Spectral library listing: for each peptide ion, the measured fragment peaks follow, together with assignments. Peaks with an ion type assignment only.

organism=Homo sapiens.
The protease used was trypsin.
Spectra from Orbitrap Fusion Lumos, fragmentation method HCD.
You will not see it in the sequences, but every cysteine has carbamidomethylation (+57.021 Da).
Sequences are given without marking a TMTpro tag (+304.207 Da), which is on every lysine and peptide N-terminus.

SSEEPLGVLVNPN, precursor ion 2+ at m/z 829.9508
1429.7867|102 = b11; 1315.7435|143 = b10; 1216.6749|304 = b9; 1103.5903|499 = b8; 1075.5966|113 = a8;
1004.5220|673 = b7; 986.5127|36 = b7-H2O; 947.5013|170 = b6; 919.5057|61 = a6; 834.4174|61 = b5;
737.3646|783 = b4; 719.3544|44 = b4-H2O; 709.3698|54 = a4; 608.3220|114 = b3; 479.2794|35 = b2;
392.2467|51 = b1; 367.2341|52 = int. PLGV; 356.1453|46 = int. EEP; 344.1567|160 = y3; 327.1301|99 = y3-NH3;
326.1465|52 = y3-H2O; 305.2148|62 = whole tag; 268.1657|132 = int. PLG; 230.1135|1000 = y2; 213.0869|89 = y2-NH3;
212.1029|50 = y2-H2O
Confidence in the match: 99%